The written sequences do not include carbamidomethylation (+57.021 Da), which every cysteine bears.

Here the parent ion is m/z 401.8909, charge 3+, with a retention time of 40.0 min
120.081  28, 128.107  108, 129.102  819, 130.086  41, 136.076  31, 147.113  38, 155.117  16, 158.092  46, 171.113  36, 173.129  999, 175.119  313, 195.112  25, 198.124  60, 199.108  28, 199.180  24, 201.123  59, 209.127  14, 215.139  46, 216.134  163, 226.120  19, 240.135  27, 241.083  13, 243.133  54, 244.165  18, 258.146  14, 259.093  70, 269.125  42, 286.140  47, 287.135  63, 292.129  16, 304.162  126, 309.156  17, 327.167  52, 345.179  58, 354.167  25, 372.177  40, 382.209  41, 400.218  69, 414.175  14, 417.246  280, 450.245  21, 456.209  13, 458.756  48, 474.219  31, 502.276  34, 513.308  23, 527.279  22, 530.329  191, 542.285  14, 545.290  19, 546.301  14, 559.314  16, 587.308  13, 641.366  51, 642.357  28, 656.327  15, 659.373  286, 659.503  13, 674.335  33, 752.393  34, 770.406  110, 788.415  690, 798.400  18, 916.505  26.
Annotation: 158.092 = y1-NH3; 173.129 = a2; 175.119 = y1; 198.124 = int SK-H2O; 201.123 = b2; 209.127 = y3^2; 215.139 = int EI-CO; 216.134 = int SK; 240.135 = int KE-H2O; 241.083 = int EE-H2O; 243.133 = int EI; 258.146 = int KE; 259.093 = int EE; 287.135 = y2-NH3; 304.162 = y2; 327.167 = int SKE-H2O; 345.179 = int SKE; 354.167 = int EEI-H2O; 372.177 = int EEI; 400.218 = y3-NH3; 417.246 = y3; 450.245 = y7-NH3^2; 458.756 = y7^2; 474.219 = int SKEE; 502.276 = y8^2; 513.308 = y4-NH3; 527.279 = b5-H2O; 530.329 = y4; 545.290 = b5; 641.366 = y5-H2O; 656.327 = b6-H2O; 659.373 = y5; 674.335 = b6; 788.415 = y6; 916.505 = y7
Peptide candidates:
1) SISKEEILER (confident, 99%)
Formula: C51H90N14O19
Error: +0.2 ppm
Explained intensity: 71%
Protein: Peroxisomal bifunctional enzyme (Ehhadh, Q9DBM2)
Species: Mus musculus
Neutral mass: 1202.651 Da
Residues whose order the peaks leave open: S1-I2

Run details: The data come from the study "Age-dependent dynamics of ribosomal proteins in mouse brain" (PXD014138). Species: Mus musculus. Experimental condition: strain: CD-1 IGS. The protease used was trypsin. Spectrometer: Orbitrap Fusion.